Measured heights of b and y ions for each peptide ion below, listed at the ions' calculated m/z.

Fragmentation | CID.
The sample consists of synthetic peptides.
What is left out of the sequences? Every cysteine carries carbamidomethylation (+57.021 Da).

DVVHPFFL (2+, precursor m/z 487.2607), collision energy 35
Mz 215.103 Int 330 "b(2)"
Mz 226.119 Int 20 "b(4) 2+"
Mz 274.645 Int 20 "b(5) 2+"
Mz 279.170 Int 230 "y(2)"
Mz 314.171 Int 60 "b(3)"
Mz 380.213 Int 20 "y(6) 2+"
Mz 421.713 Int 320 "b(7) 2+"
Mz 426.239 Int 20 "y(3)"
Mz 451.230 Int 360 "b(4)"
Mz 523.292 Int 310 "y(4)"
Mz 548.283 Int 20 "b(5)"
Mz 660.350 Int 120 "y(5)"
Mz 695.351 Int 250 "b(6)"
Mz 759.419 Int 889 "y(6)"
Mz 842.420 Int 999 "b(7)"

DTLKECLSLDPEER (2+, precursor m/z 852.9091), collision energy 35
Mz 304.162 Int 110 "y(2)"
Mz 423.204 Int 10 "y(7) 2+"
Mz 530.257 Int 999 "y(4)"
Mz 530.771 Int 150 "b(9) 2+"
Mz 587.304 Int 60 "b(5)"
Mz 588.284 Int 20 "b(10) 2+"
Mz 636.811 Int 10 "b(11) 2+"
Mz 645.284 Int 140 "y(5)"
Mz 688.330 Int 110 "y(11) 2+"
Mz 744.872 Int 80 "y(12) 2+"
Mz 747.334 Int 40 "b(6)"
Mz 758.368 Int 70 "y(6)"
Mz 795.396 Int 160 "y(13) 2+"
Mz 845.400 Int 140 "y(7)"
Mz 860.418 Int 10 "b(7)"
Mz 947.450 Int 30 "b(8)"
Mz 958.484 Int 80 "y(8)"
Mz 1060.534 Int 110 "b(9)"
Mz 1118.515 Int 230 "y(9)"
Mz 1175.561 Int 649 "b(10)"
Mz 1247.557 Int 250 "y(10)"
Mz 1375.652 Int 20 "y(11)"
Mz 1401.657 Int 40 "b(12)"
Mz 1530.699 Int 30 "b(13)"

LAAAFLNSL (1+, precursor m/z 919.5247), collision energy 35
Mz 327.203 Int 20 "b(4)"
Mz 333.177 Int 50 "y(3)"
Mz 446.261 Int 180 "y(4)"
Mz 474.271 Int 360 "b(5)"
Mz 587.355 Int 699 "b(6)"
Mz 593.329 Int 280 "y(5)"
Mz 664.366 Int 130 "y(6)"
Mz 701.398 Int 360 "b(7)"
Mz 735.404 Int 240 "y(7)"
Mz 788.430 Int 999 "b(8)"
Mz 806.441 Int 150 "y(8)"

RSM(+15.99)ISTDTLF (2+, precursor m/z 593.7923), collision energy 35
Mz 279.170 Int 68 "y(2)"
Mz 391.176 Int 17 "b(3)"
Mz 454.711 Int 237 "b(8) 2+"
Mz 495.245 Int 17 "y(4)"
Mz 504.260 Int 102 "b(4)"
Mz 511.253 Int 999 "b(9) 2+"
Mz 683.325 Int 51 "y(6)"
Mz 692.340 Int 51 "b(6)"
Mz 807.367 Int 68 "b(7)"
Mz 908.414 Int 474 "b(8)"
Mz 1021.498 Int 474 "b(9)"

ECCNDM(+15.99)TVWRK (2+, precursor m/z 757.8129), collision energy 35
Mz 303.214 Int 125 "y(2)"
Mz 489.293 Int 500 "y(3)"
Mz 588.362 Int 187 "y(4)"
Mz 613.276 Int 187 "y(9) 2+"
Mz 679.181 Int 250 "b(5)"
Mz 684.760 Int 187 "b(10) 2+"
Mz 689.409 Int 312 "y(5)"
Mz 693.292 Int 999 "y(10) 2+"
Mz 836.445 Int 937 "y(6)"
Mz 951.472 Int 125 "y(7)"
Mz 1026.333 Int 62 "b(8)"
Mz 1065.515 Int 187 "y(8)"
Mz 1225.545 Int 187 "y(9)"
Mz 1368.513 Int 125 "b(10)"

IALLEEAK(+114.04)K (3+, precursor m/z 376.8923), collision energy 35
Mz 147.113 Int 21 "y(1)"
Mz 185.128 Int 202 "b(2)"
Mz 195.129 Int 64 "y(2) 2+"
Mz 230.648 Int 21 "y(3) 2+"
Mz 295.169 Int 11 "y(4) 2+"
Mz 298.213 Int 43 "b(3)"
Mz 359.690 Int 43 "y(5) 2+"
Mz 389.251 Int 106 "y(2)"
Mz 411.297 Int 32 "b(4)"
Mz 416.232 Int 138 "y(6) 2+"
Mz 460.288 Int 64 "y(3)"
Mz 472.774 Int 999 "y(7) 2+"
Mz 508.293 Int 595 "y(8) 2+"
Mz 540.339 Int 21 "b(5)"
Mz 589.330 Int 64 "y(4)"
Mz 669.382 Int 21 "b(6)"
Mz 718.373 Int 96 "y(5)"
Mz 831.457 Int 21 "y(6)"

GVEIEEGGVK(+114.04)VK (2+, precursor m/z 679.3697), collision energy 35
Mz 246.181 Int 100 "y(2)"
Mz 286.140 Int 270 "b(3)"
Mz 399.224 Int 130 "b(4)"
Mz 415.740 Int 40 "y(7) 2+"
Mz 480.261 Int 30 "y(8) 2+"
Mz 488.319 Int 639 "y(3)"
Mz 528.266 Int 160 "b(5)"
Mz 536.803 Int 270 "y(9) 2+"
Mz 556.783 Int 10 "b(10) 2+"
Mz 587.388 Int 160 "y(4)"
Mz 601.325 Int 460 "y(10) 2+"
Mz 606.317 Int 20 "b(11) 2+"
Mz 644.409 Int 370 "y(5)"
Mz 650.859 Int 80 "y(11) 2+"
Mz 657.309 Int 320 "b(6)"
Mz 701.430 Int 959 "y(6)"
Mz 714.330 Int 100 "b(7)"
Mz 771.352 Int 80 "b(8)"
Mz 830.473 Int 859 "y(7)"
Mz 870.420 Int 290 "b(9)"
Mz 959.516 Int 999 "y(8)"
Mz 1072.600 Int 310 "y(9)"
Mz 1112.558 Int 170 "b(10)"
Mz 1201.642 Int 70 "y(10)"
Mz 1211.627 Int 390 "b(11)"

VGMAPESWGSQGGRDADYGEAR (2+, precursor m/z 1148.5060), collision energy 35
Mz 432.220 Int 10 "y(4)"
Mz 595.283 Int 839 "y(5)"
Mz 710.310 Int 30 "y(6)"
Mz 719.819 Int 10 "y(14) 2+"
Mz 781.348 Int 300 "y(7)"
Mz 812.859 Int 30 "y(15) 2+"
Mz 856.375 Int 350 "y(16) 2+"
Mz 896.374 Int 50 "y(8)"
Mz 961.410 Int 20 "b(19) 2+"
Mz 969.422 Int 100 "y(18) 2+"
Mz 1004.941 Int 30 "y(19) 2+"
Mz 1061.450 Int 10 "b(21) 2+"
Mz 1070.461 Int 50 "y(20) 2+"
Mz 1098.972 Int 10 "y(21) 2+"
Mz 1109.497 Int 20 "y(10)"
Mz 1130.494 Int 160 "b(11)"
Mz 1400.638 Int 40 "b(14)"
Mz 1438.631 Int 10 "y(14)"
Mz 1515.665 Int 380 "b(15)"
Mz 1586.702 Int 20 "b(16)"
Mz 1701.729 Int 999 "b(17)"
Mz 1864.792 Int 20 "b(18)"
Mz 1921.813 Int 20 "b(19)"

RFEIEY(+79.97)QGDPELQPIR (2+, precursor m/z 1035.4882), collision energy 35
Mz 385.256 Int 30 "y(3)"
Mz 433.219 Int 20 "b(3)"
Mz 513.314 Int 10 "y(4)"
Mz 546.303 Int 20 "b(4)"
Mz 626.398 Int 70 "y(5)"
Mz 675.346 Int 40 "b(5)"
Mz 852.494 Int 999 "y(7)"
Mz 918.376 Int 10 "b(6)"
Mz 1024.542 Int 10 "y(9)"
Mz 1046.434 Int 10 "b(7)"
Mz 1103.456 Int 10 "b(8)"
Mz 1218.483 Int 829 "b(9)"
Mz 1395.630 Int 20 "y(11)"
Mz 1444.578 Int 30 "b(11)"
Mz 1557.662 Int 20 "b(12)"
Mz 1637.757 Int 20 "y(13)"
Mz 1685.721 Int 40 "b(13)"
Mz 1895.858 Int 10 "b(15)"